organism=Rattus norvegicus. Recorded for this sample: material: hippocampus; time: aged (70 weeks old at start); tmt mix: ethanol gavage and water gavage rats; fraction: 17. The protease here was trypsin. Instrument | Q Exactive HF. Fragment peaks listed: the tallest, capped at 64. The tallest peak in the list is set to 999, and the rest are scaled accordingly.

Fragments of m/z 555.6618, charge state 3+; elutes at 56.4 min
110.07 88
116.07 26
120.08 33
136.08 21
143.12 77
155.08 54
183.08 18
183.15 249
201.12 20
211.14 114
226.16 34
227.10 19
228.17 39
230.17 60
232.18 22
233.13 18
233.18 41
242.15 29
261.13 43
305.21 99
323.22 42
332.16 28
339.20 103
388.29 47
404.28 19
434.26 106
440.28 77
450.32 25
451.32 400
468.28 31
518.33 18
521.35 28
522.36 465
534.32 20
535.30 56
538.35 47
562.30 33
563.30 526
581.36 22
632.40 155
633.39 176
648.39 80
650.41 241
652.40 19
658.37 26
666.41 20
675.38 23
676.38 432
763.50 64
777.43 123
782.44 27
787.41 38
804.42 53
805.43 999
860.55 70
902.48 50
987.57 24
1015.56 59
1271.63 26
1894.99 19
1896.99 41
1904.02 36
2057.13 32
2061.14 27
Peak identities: 451.32 [y1 +K[+304.2071]]; 226.16 [y1 2+]; 522.36 [y2 +A]; 650.41 [y3 +Q]; 763.50 [y4 +L]; 860.55 [y5 +P]; 434.26 [b1 +[+304.2071]-E]; 563.30 [b2 +E]; 676.38 [b3 +I]; 805.43 [b4 +E]; 902.48 [b5 +P]; 1015.56 [b6 +L]; 632.40 [y3-H2O]; 633.39 [y3-NH3]; 658.37 [b3-H2O]; 787.41 [b4-H2O]; 535.30 [a2]; 648.39 [a3]; 777.43 [a4]; 987.57 [a6]; 183.15 [internal-PL-CO]; 211.14 [internal-PL]; 227.10 [internal-EP]; 242.15 [internal-LQ]; 339.20 [internal-PLQ]; 305.21 [tag ion]
Candidate: [+304.2071]-EEIEPLQAK[+304.2071] [99%]
Molecular formula: C62[13C]14H127N13[15N]4O23 | Monoisotopic mass: 1663.9642 Da | Matched intensity: 78% | Bond coverage: 8 of 8 | Precursor neutral mass: 1663.964 Da | Residues whose order the peaks leave open: none